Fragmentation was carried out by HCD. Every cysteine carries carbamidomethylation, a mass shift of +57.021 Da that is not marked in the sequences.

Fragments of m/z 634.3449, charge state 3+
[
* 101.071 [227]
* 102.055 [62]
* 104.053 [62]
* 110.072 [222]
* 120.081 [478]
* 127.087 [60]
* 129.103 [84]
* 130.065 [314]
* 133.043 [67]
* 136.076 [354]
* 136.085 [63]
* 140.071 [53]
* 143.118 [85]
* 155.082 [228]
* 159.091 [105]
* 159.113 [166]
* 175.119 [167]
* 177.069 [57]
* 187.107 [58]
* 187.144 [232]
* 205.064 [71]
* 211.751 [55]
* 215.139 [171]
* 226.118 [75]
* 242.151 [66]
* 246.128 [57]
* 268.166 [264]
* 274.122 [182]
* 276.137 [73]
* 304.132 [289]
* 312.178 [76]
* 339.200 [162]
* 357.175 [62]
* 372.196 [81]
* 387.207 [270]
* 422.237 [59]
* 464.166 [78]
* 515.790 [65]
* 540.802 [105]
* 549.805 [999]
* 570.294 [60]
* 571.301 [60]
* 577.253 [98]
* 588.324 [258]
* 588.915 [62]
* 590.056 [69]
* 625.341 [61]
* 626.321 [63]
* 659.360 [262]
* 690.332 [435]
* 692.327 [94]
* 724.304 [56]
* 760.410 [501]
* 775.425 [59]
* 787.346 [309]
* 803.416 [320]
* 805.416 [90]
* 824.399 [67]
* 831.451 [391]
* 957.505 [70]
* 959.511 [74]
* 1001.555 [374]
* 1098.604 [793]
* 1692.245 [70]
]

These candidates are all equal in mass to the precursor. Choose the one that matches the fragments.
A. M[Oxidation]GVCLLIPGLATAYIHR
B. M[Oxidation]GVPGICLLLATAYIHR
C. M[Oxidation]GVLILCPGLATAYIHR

Answer: A (M[Oxidation]GVCLLIPGLATAYIHR).

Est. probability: 99%
Fragment assignments: 104.053: immonium M; 110.072: immonium H; 127.087: PG-CO internal; 133.043: immonium C(cam); 136.076: immonium Y; 155.082: PG internal; 175.119: y1; 177.069: a2; 205.064: b2; 242.151: GLA internal; 246.128: CL-CO internal; 268.166: IPG internal; 274.122: CL internal; 276.137: a3; 304.132: b3; 312.178: y2; 339.200: PGLA internal; 372.196: y6-NH3++; 387.207: CLL internal; 464.166: b4; 540.802: y10-H2O++; 549.805: y10++; 571.301: y4-NH3; 577.253: b5; 588.324: y4; 659.360: y5; 690.332: b6; 760.410: y6; 775.425: a7; 803.416: b7; 831.451: y7; 1001.555: y9; 1098.604: y10